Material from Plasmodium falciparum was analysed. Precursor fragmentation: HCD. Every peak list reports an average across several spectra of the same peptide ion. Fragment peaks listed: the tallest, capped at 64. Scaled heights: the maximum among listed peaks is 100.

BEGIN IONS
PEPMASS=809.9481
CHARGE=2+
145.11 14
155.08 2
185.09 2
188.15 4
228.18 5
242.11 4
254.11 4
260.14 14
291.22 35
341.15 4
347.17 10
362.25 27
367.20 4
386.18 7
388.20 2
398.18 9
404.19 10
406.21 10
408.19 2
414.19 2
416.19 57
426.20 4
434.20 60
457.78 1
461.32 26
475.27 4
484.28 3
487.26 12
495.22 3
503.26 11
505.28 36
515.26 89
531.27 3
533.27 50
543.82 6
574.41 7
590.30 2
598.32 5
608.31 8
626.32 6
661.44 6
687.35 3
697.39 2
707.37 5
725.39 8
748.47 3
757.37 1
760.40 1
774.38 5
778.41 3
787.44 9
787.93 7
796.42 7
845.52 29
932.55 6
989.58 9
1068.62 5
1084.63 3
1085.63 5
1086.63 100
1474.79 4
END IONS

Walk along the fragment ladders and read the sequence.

The uncharged mass of the precursor at m/z 809.9481 (2+) is 1617.882 Da.

y series from the C-terminal end, starting value H2O + H+ (19.018):
y1 291.22: +272.20 = K(+144.10)
y2 362.25: +71.03 = A
y3 461.32: +99.07 = V
y4 574.41: +113.09 = L/I
y5 661.44: +87.03 = S
y6 748.47: +87.03 = S
y7 845.52: +97.05 = P
y8 932.55: +87.03 = S
y9 989.58: +57.03 = G
y10 1086.63: +97.05 = P
The whole peptide (MH+) lies 532.26 above the last y ion, matching a stretch that the mass alone does not identify

Here is the b series, read from the N-terminus and starting from a proton (1.007):
b1 260.14: +259.13 = D with the terminal +144.10
b2 347.17: +87.03 = S
b3 434.20: +87.03 = S
b4 533.27: +99.07 = V
b6 687.35: +154.08 = tentatively G + P, order unknown
b7 774.38: +87.03 = S

Calculated mass 1617.882 Da; matched peptide [iTRAQ4plex]-DSSVPGSPSSIVAK[iTRAQ4plex]. The masses do not tell L from I, so that choice is not read from the ladders.

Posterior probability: 99%
Ions assigned:
y1 291.22
y2 362.25
y3 461.32
y4 574.41
y5 661.44
y6 748.47
y7 845.52
y8 932.55
y9 989.58
y10 1086.63
y10²⁺ 543.82
b1 260.14
b2 347.17
b3 434.20
b4 533.27
b6 687.35
b7 774.38
y8-H2O²⁺ 457.78
y10-H2O 1068.62
b3-H2O 416.19
b4-H2O 515.26
a3 406.21
a4 505.28
PG internal 155.08
SP internal 185.09
PGS internal 242.11
PGSPS internal 426.20
PSSIV internal 484.28
intact tag 145.11